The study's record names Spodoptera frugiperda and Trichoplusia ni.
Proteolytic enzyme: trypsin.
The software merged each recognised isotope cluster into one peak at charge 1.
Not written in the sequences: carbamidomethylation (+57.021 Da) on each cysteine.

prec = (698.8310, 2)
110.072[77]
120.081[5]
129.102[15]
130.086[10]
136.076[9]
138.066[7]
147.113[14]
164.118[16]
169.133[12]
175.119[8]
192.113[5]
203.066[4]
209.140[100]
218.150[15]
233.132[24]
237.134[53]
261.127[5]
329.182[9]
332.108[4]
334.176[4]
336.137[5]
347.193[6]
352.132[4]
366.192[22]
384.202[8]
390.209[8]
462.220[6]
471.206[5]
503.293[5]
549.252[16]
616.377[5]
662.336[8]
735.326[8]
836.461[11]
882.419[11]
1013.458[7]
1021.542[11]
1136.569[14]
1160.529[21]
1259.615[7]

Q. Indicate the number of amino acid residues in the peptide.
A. 12 residues long.

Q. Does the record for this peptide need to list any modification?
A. No.

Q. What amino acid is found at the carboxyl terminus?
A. K = lysine.

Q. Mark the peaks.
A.
147.113 y1 +K
218.150 y2 +A
347.193 y3 +E
462.220 y4 +D
549.252 y5 +S
662.336 y6 +L
882.419 y8 +GY
1013.458 y9 +M
1160.529 y10 +F
237.134 b2 +HV
384.202 b3 +F
735.326 b6 +MGY
129.102 y1-18
130.086 y1-17
329.182 y3-18
366.192 b3-18
209.140 a2
203.066 internal-SD
332.108 internal-SDE
334.176 internal-GYL
336.137 internal-FMG
352.132 internal-MGY
110.072 immonium H
120.081 immonium F
136.076 immonium Y

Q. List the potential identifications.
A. HVFMGYLSDEAK (99%)